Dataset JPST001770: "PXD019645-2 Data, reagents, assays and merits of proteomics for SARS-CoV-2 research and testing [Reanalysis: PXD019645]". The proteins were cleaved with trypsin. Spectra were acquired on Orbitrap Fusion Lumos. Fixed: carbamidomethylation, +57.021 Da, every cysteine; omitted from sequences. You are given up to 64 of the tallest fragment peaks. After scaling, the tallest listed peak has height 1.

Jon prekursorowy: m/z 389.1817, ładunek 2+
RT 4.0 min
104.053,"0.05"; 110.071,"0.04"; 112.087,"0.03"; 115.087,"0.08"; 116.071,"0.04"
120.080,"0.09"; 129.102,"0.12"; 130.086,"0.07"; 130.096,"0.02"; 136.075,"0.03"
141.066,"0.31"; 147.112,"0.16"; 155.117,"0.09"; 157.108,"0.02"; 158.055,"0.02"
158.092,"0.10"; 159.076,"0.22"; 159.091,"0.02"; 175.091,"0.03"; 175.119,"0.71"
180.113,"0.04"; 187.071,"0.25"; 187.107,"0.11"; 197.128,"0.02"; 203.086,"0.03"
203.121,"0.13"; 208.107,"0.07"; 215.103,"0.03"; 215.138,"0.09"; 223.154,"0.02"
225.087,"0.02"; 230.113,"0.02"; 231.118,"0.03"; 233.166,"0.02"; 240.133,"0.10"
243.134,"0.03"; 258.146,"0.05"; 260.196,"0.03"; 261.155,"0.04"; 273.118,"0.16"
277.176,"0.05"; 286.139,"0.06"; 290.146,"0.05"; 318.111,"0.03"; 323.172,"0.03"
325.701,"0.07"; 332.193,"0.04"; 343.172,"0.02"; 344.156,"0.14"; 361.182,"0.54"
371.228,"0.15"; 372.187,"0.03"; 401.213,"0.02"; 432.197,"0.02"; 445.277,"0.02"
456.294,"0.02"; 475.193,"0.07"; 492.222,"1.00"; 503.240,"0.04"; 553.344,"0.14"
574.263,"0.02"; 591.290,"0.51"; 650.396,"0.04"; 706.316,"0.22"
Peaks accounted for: {"y1": 175.119, "y2": 290.146, "y3": 361.182, "y4": 492.222, "y5": 591.290, "y6": 706.316, "b2": 187.071, "b3": 286.139, "y1-H2O": 157.108, "y1-NH3": 158.092, "y2-NH3": 273.118, "y3-H2O": 343.172, "y3-NH3": 344.156, "y4-NH3": 475.193, "y5-NH3": 574.263, "a2": 159.076, "a3": 258.146, "internal MA-CO": 175.091, "internal DV-CO": 187.107, "internal MA": 203.086, "internal VM-CO": 203.121, "internal DV": 215.103, "internal VM": 231.118, "internal MAD": 318.111, "immonium M": 104.053, "immonium R-NH3": 112.087}
Interpretation: ADVMADR 0.99
PTMs: none
Molecular formula: C30H52N10O12S
Precursor error: +0.2 ppm
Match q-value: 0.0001